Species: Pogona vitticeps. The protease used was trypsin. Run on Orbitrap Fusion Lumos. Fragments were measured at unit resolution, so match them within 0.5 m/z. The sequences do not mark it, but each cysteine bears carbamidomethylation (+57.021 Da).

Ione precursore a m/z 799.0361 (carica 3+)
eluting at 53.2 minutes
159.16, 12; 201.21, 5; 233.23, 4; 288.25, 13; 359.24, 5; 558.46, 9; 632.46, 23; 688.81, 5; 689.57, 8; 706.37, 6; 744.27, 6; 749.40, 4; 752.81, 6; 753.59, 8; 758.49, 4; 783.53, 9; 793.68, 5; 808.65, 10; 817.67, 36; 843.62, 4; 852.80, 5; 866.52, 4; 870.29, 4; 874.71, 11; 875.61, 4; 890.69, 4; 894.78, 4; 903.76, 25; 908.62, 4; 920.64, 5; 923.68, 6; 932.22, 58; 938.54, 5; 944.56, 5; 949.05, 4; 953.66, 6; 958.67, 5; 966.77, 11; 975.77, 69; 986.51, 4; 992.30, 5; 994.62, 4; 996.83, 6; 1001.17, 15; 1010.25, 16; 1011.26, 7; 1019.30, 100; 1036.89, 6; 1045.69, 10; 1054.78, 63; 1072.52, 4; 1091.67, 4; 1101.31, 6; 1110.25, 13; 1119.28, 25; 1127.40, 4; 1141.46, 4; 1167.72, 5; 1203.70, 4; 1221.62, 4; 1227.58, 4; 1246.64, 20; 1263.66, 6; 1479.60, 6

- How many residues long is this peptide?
  It has 22 residues.

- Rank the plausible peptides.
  {"SAEASSGGDEQLPQMSFDINRR": "almost certain"}

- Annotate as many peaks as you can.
  159.16  b2
288.25  b3
359.24  b4
558.46  y4
632.46  y10++
808.65  y13-H2O++
817.67  y13++
874.71  y14++
903.76  y15++
932.22  y16++
975.77  y17++
1010.25  y18-H2O++
1019.30  y18++
1045.69  y19-H2O++
1054.78  y19++
1110.25  y20-H2O++
1119.28  y20++
1246.64  y10-NH3
1263.66  y10

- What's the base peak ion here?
  m/z 1019.30 corresponds to y18++, i.e. the last 18 residues (SSGGDEQLPQMSFDINRR), charge 2+.